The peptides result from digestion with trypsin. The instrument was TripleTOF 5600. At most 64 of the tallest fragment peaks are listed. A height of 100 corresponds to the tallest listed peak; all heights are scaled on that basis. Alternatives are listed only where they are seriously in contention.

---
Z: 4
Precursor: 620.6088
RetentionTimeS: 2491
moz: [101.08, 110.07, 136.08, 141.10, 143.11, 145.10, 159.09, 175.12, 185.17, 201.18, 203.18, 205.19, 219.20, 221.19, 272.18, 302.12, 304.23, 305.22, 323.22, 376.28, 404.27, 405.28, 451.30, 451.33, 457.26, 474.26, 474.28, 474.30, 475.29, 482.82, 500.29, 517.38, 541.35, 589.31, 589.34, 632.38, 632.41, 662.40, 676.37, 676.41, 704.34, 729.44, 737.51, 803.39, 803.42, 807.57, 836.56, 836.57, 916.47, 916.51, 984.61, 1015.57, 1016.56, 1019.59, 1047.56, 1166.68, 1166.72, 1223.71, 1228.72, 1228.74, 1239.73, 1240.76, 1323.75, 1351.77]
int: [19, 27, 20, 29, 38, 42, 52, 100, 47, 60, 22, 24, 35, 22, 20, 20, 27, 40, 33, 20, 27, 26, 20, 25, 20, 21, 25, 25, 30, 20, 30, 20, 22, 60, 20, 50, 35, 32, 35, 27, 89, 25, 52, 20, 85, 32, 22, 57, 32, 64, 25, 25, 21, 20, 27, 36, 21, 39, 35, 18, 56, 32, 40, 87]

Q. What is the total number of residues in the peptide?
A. The peptide has 16 residues.

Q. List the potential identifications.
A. (+304.21)-K(+304.21)VQSDGQIVLVDDWIR, 0.99

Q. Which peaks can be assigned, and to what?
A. 175.12 [y1], 704.34 [y5], 1351.77 [b7], 589.31 [y4], 836.57 [b2], 737.51 [b1], 159.09 [Imm-W], 1223.71 [b6], 1166.68 [b5], 1015.57 [y8], 474.28 [y3], 803.39 [y6], 457.26 [y3-NH3], 482.82 [b3^2+]

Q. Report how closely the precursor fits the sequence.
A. The computed m/z is 620.6087; the error is therefore +0.2 ppm.